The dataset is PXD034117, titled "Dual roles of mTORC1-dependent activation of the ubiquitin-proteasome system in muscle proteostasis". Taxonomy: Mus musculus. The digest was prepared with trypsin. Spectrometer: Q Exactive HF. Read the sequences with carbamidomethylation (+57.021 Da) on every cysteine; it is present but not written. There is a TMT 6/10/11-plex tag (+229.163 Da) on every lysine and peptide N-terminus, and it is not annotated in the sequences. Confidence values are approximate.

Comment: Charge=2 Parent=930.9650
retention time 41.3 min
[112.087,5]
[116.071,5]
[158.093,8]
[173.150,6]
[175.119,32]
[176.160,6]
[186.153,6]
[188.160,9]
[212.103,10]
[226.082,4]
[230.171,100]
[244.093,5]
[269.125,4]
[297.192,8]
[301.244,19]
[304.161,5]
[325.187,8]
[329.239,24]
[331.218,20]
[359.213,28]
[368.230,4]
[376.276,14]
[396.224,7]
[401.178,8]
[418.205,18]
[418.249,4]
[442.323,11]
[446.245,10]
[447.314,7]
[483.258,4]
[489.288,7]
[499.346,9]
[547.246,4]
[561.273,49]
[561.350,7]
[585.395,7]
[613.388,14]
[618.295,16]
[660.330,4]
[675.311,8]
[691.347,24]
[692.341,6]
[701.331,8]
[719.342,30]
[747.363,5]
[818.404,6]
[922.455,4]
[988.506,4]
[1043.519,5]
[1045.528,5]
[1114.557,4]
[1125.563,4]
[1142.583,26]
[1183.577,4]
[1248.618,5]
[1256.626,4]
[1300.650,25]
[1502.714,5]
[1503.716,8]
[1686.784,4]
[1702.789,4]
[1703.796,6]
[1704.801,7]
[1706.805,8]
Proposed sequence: ESDGTPGGLASLENER - 0.99
Modified residues: only the fixed ones
Calculated mass: 1859.9064 Da
Precursor mass error: +4.9 ppm
Matched intensity: 70%
Backbone bonds with an ion: 14 of 15
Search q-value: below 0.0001
Protein match: Sorbin and SH3 domain-containing protein 1 (Sorbs1, Q62417)
Protein positions: 431-446
Order not fixed by the main ion series: G8-L9
Interpreted peaks: Imm-R-NH3 112.087 | y1-NH3 158.093 | y1 175.119 | internal PGG 212.103 | internal EN-H2O 226.082 | cleaved tag 230.171 | internal EN 244.093 | y2 304.161 | internal PGGL 325.187 | a1 331.218 | b1 359.213 | internal PGGLA 396.224 | y3-NH3 401.178 | y3 418.205 | a2 418.249 | b2 446.245 | internal PGGLAS 483.258 | y4 547.246 | b3 561.273 | b4 618.295 | y5 660.330 | a5 691.347 | b5-H2O 701.331 | b5 719.342 | y6 747.363 | y7 818.404 | parent-NH3++ 922.455 | y9 988.506 | b9 1043.519 | y10 1045.528 | b10 1114.557 | y11-NH3 1125.563 | y11 1142.583 | b11-H2O 1183.577 | y13 1300.650 | y15 1502.714 | y15 iso1 1503.716